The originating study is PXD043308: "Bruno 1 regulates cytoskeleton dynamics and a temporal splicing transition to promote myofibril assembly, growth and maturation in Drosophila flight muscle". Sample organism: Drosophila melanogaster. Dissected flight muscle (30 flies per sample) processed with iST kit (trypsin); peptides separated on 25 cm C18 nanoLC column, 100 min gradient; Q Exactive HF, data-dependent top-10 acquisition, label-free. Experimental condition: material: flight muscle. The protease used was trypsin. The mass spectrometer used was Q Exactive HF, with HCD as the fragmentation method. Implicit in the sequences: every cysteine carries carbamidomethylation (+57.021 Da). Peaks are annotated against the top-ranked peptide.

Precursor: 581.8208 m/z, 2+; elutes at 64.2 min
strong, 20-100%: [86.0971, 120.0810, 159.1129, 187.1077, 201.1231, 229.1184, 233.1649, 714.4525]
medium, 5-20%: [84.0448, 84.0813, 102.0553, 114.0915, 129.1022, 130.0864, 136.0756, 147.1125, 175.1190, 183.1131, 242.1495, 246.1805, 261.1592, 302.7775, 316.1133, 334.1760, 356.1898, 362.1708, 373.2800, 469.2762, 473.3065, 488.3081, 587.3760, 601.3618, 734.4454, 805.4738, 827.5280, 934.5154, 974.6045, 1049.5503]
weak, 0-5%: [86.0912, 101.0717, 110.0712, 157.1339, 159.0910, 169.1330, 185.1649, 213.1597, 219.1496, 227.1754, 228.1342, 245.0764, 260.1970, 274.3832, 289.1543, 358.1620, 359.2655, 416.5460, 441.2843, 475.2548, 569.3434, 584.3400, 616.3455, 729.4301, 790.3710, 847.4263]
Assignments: 147.1125 [y(1) +K], 260.1970 [y(2) +I], 373.2800 [y(3) +L], 488.3081 [y(4) +D], 587.3760 [y(5) +V], 734.4454 [y(6) +F], 805.4738 [y(7) +A], 934.5154 [y(8) +E], 1049.5503 [y(9) +D], 229.1184 [b(2) +LD], 358.1620 [b(3) +E], 129.1022 [y(1)-H2O], 130.0864 [y(1)-NH3], 201.1231 [a(2)], 227.1754 [int LI], 245.0764 [int DE], 316.1133 [int DEA], 362.1708 [int FVD], 475.2548 [int FVDL], 84.0448 [imm(E-H2O)], 84.0813 [imm(K-NH3)], 86.0971 [imm(L/I)], 102.0553 [imm(E)], 120.0810 [imm(F)]
Putative IDs:
- LDEAFVDLIK (99%)
PTMs: none
Formula: C54H87N11O17
Theoretical neutral mass: 1161.6281 Da
Precursor error: -0.9 ppm
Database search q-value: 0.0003
Taxon: Drosophila melanogaster
Peptide ends: one end was not made by the enzyme
Residues the ladder does not order: none